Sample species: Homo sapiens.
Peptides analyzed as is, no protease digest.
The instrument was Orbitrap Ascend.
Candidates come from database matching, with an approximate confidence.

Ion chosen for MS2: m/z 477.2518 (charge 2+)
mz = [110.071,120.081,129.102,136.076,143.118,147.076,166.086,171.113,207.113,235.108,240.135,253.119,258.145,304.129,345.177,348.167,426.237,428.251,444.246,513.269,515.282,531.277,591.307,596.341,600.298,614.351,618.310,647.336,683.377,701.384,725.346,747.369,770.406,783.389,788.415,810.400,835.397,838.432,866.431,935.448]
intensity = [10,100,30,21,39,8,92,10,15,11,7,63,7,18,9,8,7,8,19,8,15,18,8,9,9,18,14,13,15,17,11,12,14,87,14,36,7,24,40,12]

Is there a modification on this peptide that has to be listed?
No, nothing to report.

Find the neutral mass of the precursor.
952.489 Da, i.e. (m/z − 1.00728) × 2.

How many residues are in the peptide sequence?
It contains 9 residues.

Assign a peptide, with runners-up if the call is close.
AVKESVSSF
Assignment confidence: high

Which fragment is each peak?
120.081: imm. F | 166.086: y1 | 783.389: y7 | 253.119: y2 | 143.118: a2 | 444.246: internal VKES | 614.351: b6 | 701.384: b7 | 515.282: b5 | 683.377: b7-H2O | 788.415: b8 | 770.406: b8-H2O | 235.108: y2-H2O | 171.113: b2 | 596.341: b6-H2O | 345.177: internal KES | 428.251: b4 | 258.145: b5²⁺

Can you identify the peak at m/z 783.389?
mz=783.389; ion=y7; description=the last 7 residues (KESVSSF), charge 1+

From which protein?
BLOC-2 complex member HPS5 (HPS5, Q9UPZ3), residues 541 to 549.

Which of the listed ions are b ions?
b2, b4, b5, b6, b7 and b8.

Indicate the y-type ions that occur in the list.
y1, y2 and y7.